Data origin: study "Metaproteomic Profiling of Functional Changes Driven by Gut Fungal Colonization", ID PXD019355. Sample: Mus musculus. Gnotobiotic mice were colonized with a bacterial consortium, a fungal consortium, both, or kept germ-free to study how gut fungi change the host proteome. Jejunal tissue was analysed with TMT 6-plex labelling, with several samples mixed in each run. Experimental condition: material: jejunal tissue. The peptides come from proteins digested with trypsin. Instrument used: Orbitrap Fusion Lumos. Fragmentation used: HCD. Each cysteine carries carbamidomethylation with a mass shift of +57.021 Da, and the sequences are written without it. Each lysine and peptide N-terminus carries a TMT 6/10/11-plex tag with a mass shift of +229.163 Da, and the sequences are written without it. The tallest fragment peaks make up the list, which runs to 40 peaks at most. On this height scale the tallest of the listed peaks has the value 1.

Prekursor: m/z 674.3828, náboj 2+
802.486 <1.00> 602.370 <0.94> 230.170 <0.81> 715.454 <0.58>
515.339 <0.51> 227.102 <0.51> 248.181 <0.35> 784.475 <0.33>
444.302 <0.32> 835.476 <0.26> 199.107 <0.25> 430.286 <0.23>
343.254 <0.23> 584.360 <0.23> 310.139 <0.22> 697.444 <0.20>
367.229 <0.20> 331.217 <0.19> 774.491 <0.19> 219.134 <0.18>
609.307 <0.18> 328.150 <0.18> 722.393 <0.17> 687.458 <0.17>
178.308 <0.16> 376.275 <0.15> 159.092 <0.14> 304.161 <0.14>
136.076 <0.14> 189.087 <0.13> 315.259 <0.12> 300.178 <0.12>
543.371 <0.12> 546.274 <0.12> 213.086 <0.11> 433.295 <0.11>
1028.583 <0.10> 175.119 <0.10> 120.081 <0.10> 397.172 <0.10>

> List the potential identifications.
TLASLSPETSL (secure)

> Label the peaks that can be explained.
189.087 [int TS], 199.107 [int PE-CO], 219.134 [y2], 227.102 [int PE], 230.170 [whole tag], 310.139 [int PET-H2O], 328.150 [int PET], 331.217 [b1], 444.302 [b2], 515.339 [b3], 546.274 [y5], 584.360 [b4-H2O], 602.370 [b4], 687.458 [a5], 697.444 [b5-H2O], 715.454 [b5], 774.491 [a6], 784.475 [b6-H2O], 802.486 [b6], 1028.583 [b8]

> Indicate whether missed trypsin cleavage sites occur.
No missed sites.